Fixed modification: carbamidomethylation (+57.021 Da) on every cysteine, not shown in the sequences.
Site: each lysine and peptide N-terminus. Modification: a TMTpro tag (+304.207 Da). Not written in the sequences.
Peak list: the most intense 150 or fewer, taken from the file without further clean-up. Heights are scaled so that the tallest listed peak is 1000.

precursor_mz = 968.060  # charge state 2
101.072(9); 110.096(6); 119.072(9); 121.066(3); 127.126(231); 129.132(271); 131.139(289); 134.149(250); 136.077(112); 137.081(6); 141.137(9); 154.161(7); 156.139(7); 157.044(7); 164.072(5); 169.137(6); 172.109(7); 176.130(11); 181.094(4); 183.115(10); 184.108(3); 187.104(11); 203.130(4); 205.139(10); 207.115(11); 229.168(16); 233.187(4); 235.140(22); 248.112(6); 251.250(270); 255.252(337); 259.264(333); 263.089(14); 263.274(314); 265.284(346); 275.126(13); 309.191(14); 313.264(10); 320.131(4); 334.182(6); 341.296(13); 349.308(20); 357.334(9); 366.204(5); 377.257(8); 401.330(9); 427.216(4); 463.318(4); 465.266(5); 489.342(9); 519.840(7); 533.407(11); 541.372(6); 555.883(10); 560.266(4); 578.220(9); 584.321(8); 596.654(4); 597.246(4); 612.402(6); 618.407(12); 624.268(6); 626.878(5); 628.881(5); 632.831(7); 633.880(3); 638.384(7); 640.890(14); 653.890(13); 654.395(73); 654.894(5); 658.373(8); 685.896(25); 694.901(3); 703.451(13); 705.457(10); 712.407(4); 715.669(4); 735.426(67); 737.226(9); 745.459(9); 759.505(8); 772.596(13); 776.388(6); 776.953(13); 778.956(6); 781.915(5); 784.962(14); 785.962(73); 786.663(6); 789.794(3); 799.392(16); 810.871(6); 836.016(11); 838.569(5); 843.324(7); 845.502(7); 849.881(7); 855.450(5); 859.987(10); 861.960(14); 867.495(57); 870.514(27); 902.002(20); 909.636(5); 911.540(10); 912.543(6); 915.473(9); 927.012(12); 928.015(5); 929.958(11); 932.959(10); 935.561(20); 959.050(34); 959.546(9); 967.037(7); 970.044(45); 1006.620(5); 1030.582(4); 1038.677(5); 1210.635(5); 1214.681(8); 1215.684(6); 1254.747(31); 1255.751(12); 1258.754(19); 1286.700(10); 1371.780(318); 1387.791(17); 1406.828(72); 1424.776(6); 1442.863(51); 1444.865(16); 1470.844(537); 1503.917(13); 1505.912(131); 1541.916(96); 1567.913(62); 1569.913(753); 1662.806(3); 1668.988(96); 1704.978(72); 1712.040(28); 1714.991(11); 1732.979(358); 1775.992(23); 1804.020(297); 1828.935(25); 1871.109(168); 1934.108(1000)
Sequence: none found
Precursor neutral mass: 1934.105 Da

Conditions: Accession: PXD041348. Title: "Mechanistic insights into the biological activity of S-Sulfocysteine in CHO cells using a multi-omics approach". The sample was prepared from Cricetulus griseus. Experimental condition: run type: fraction series; strain: CHO-K1 GS; material: cells; extract: tryptic peptides, high pH reversed-phase fraction; fraction: fraction 4. Protein digestion was performed with trypsin. Instrument used: timsTOF Pro.